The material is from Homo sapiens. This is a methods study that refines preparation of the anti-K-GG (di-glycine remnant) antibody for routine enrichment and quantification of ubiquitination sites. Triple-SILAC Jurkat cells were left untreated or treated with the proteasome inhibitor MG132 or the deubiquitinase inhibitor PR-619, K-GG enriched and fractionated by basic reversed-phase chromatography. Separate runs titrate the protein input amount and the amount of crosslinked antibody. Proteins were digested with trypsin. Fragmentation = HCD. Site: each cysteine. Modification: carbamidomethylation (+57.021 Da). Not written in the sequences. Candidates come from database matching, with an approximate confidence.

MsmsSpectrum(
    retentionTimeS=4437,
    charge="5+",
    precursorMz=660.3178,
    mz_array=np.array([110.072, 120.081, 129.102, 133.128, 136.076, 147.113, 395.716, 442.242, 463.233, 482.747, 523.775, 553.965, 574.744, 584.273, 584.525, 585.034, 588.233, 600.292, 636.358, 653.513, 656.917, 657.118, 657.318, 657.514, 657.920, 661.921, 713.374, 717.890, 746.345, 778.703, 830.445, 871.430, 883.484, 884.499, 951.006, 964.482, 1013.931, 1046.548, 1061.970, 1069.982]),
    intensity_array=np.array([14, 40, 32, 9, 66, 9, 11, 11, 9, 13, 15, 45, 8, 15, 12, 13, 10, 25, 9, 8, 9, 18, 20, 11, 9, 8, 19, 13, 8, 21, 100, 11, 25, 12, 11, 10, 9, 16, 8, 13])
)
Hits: {"FKIHTYSSPTFCDHCGSLLYGLIHQGMK": "strong, 90%"}
Chemical formula: C148H221N39O41S3
Precursor error: -1.3 ppm
Intensity explained: 57%
Protein match: Protein kinase C beta type (PRKCB, P05771)
Residues: 104-131
Species: Homo sapiens
Labelled peaks:
immonium H: 110.072
immonium F: 120.081
y1-H2O: 129.102
immonium Y: 136.076
y1: 147.113
b6++: 395.716
y8++: 442.242
y4: 463.233
b8++: 482.747
y9++: 523.775
y5: 600.292
precursor-NH3^5: 656.917
precursor-NH3^5 M+1: 657.118
precursor-NH3^5 M+2: 657.318
precursor-NH3^5 M+3: 657.514
y6: 713.374
y19+++: 746.345
y20+++: 778.703
y8: 883.484
b8: 964.482
y9: 1046.548
b18++: 1069.982